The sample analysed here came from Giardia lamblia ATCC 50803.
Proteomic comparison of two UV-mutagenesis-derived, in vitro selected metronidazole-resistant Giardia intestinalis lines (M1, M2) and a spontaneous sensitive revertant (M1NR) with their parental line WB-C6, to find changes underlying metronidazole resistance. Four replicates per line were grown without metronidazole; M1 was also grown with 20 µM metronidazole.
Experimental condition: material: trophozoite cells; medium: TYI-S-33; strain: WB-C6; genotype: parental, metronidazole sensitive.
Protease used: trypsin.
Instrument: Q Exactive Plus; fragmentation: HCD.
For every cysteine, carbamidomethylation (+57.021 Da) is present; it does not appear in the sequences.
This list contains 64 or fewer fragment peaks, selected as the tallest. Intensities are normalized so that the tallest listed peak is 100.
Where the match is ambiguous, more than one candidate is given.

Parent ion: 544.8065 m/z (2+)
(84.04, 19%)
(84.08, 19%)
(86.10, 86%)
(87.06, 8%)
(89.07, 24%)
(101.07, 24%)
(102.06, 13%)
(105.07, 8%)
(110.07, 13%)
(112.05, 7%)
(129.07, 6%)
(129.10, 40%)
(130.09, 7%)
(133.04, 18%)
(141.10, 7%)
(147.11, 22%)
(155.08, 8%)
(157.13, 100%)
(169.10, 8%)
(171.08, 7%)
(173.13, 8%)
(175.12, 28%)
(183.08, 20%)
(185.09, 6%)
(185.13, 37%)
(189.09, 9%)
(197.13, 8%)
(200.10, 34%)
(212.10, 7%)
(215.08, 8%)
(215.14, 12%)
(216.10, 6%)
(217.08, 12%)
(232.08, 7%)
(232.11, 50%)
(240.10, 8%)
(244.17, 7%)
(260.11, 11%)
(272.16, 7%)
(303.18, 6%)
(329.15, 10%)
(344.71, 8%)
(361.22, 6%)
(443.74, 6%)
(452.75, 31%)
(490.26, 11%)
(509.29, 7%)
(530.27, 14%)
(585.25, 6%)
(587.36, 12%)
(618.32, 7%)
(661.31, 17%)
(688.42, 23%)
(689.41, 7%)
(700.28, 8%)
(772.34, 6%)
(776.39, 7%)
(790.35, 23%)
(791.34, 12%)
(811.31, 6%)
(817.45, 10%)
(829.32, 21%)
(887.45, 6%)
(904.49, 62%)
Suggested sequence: AISETGNLRK
Reliability: 99%
Modified residues: none | Molecular formula: C45H81N15O16 | Theoretical neutral mass: 1087.5986 Da | Precursor error: -0.1 ppm | Intensity explained: 52% | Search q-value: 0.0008 | Measured neutral mass: 1087.598 Da | Order taken from the database: G6-R9
Peak labels: 84.04 -> immonium E-H2O, 84.08 -> immonium K-NH3, 86.10 -> immonium L/I, 87.06 -> immonium N, 102.06 -> immonium E, 129.10 -> y(1)-H2O, 130.09 -> y(1)-NH3, 147.11 -> y(1), 157.13 -> a(2), 185.13 -> b(2), 189.09 -> SE-CO internal, 217.08 -> SE internal, 244.17 -> a(3), 272.16 -> b(3), 344.71 -> y(6)^2, 443.74 -> y(8)-H2O^2, 452.75 -> y(8)^2, 509.29 -> y(9)^2, 587.36 -> y(5), 688.42 -> y(6), 817.45 -> y(7), 887.45 -> y(8)-NH3, 904.49 -> y(8)